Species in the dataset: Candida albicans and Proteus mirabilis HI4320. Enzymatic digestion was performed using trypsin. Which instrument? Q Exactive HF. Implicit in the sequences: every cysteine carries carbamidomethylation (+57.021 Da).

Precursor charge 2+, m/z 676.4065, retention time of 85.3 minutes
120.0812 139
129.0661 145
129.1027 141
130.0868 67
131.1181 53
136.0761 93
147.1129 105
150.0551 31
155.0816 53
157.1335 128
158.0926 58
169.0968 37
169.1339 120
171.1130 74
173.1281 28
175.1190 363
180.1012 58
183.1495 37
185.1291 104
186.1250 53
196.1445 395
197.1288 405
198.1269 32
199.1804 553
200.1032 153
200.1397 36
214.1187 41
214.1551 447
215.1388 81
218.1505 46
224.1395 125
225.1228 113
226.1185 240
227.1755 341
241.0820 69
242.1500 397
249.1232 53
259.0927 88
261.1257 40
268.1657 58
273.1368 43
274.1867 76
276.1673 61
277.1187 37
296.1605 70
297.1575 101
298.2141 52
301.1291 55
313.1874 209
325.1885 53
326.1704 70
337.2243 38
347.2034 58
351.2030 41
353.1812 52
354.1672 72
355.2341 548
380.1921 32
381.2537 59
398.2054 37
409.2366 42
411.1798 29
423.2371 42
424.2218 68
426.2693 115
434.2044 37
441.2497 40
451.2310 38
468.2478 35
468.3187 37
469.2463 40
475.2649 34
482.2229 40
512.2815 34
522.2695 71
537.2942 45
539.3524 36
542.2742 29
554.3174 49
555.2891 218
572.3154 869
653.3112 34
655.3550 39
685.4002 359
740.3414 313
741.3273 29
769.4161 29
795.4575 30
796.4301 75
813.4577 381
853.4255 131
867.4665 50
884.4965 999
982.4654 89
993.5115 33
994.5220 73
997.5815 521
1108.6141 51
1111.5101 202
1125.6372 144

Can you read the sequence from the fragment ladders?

The precursor appears at m/z 676.4065 with charge 2+; its neutral mass is 1350.798 Da.

y-ion ladder, read starting at the C-terminus, from H2O plus a proton (19.018):
y1 175.1190: +156.1012 = R
y2 276.1673: +101.0483 = T
y3 347.2034: +71.0361 = A
y4 475.2649: +128.0615 = Q
y5 572.3154: +97.0505 = P
y6 685.4002: +113.0848 = L/I
y7 813.4577: +128.0575 = Q
y8 884.4965: +71.0388 = A
y9 997.5815: +113.0850 = L/I
y10 1125.6372: +128.0557 = Q
Difference between MH+ and the last y ion: 226.17 = a gap consistent with L/I + L/I

b series, read from the N-terminus, beginning at a proton (1.007):
b2 227.1755: +226.1682 = a gap consistent with L/I + L/I
b3 355.2341: +128.0586 = Q
b4 468.3187: +113.0846 = L/I
b5 539.3524: +71.0337 = A

These steps get as far as <gap 226.1682>QLAQLPQATR, leaving the gaps open. Read L as L or I.

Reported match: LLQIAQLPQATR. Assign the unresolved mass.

226.1682 = LL (calculated 226.168)
Calculated mass 1350.798 Da; observed 1350.798 Da.

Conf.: high
Fragment assignments: 175.12 [y(1)], 276.17 [y(2)], 347.20 [y(3)], 475.26 [y(4)], 572.32 [y(5)], 685.40 [y(6)], 813.46 [y(7)], 884.50 [y(8)], 997.58 [y(9)], 1125.64 [y(10)], 227.18 [b(2)], 355.23 [b(3)], 468.32 [b(4)], 539.35 [b(5)], 158.09 [y(1)-NH3], 555.29 [y(5)-NH3], 796.43 [y(7)-NH3], 867.47 [y(8)-NH3], 1108.61 [y(10)-NH3], 554.32 [y(10)-H2O(2+)], 337.22 [b(3)-H2O], 199.18 [a(2)], 157.13 [IA-CO internal], 185.13 [IA internal], 200.10 [AQ internal], 226.12 [PQ internal], 297.16 [PQA internal], 313.19 [QIA internal], 398.21 [PQAT internal], 426.27 [LQIA internal]
Another precursor seems to contribute: QIEEISMAFER [z=2] - 242.15 [b(2)], 451.23 [y(3)], 522.27 [y(4)], 653.31 [y(5)], 740.34 [y(6)], 853.43 [y(7)], 982.47 [y(8)], 1111.51 [y(9)]